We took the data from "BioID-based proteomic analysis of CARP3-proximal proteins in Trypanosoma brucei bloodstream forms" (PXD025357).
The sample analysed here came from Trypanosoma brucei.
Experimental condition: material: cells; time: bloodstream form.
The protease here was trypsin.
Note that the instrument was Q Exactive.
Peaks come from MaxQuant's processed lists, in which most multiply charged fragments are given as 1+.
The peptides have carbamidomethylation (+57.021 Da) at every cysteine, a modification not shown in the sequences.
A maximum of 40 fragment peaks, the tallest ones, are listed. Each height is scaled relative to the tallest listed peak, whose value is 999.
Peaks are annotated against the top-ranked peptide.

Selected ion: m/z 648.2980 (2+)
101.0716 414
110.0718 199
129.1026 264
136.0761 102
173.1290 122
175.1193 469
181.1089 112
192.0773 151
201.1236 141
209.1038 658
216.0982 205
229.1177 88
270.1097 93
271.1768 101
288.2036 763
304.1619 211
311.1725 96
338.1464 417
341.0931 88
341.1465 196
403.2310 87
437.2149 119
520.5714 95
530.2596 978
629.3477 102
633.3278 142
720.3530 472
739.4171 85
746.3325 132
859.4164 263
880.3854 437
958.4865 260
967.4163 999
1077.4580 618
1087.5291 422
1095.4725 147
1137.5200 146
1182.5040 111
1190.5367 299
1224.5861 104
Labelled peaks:
101.0716	Imm-Q
173.1290	a2
175.1193	y1
201.1236	b2
216.0982	SQ internal
229.1177	DL internal
271.1768	y2-NH3
288.2036	y2
311.1725	b3-H2O
403.2310	y3
633.3278	y5
720.3530	y6
880.3854	y7
967.4163	y8
1077.4580	y9-H2O
1095.4725	y9
1182.5040	y10
Call: LSQSCSTEDLR
Confidence: 0.99
Modifications: only the fixed ones
Precursor mass error: -0.7 ppm
Explained intensity: 50%
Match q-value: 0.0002
Source protein: Protein kinase domain-containing protein (Tb10.70.6740, Q38CA8)
Measured neutral mass: 1294.581 Da